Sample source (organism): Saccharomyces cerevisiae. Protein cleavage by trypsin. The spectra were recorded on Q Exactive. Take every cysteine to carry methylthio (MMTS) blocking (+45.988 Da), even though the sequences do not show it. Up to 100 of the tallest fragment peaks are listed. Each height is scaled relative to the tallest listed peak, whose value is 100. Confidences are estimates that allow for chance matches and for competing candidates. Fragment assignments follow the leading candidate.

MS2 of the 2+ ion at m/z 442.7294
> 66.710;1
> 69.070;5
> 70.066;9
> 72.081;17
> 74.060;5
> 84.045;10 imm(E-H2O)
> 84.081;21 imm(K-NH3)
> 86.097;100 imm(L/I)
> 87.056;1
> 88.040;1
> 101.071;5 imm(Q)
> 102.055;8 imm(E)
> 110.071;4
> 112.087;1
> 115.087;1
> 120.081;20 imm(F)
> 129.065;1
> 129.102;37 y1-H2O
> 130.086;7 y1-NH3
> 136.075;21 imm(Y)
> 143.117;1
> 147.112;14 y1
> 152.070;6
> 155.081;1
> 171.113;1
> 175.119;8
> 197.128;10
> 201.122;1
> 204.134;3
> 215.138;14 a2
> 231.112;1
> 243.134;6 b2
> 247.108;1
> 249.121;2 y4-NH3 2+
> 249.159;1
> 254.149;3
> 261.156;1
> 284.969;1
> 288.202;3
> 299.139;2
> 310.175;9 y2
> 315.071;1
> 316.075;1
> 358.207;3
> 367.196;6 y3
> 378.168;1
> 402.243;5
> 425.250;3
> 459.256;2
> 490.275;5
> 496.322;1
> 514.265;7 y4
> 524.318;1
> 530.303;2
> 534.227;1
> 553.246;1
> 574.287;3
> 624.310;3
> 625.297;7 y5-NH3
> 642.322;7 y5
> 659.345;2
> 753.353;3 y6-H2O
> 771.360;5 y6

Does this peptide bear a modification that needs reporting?
No.

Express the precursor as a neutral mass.
A neutral mass of 883.444 Da follows from (m/z − 1.00728) × 2.

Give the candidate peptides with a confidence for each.
* LEQFGYK - 0.99

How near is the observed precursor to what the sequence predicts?
Using the theoretical m/z of 442.7293, one obtains an error of +0.3 ppm.

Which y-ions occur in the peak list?
y1, y2, y3, y4, y5 and y6.

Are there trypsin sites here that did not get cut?
No, none.

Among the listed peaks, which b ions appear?
b2.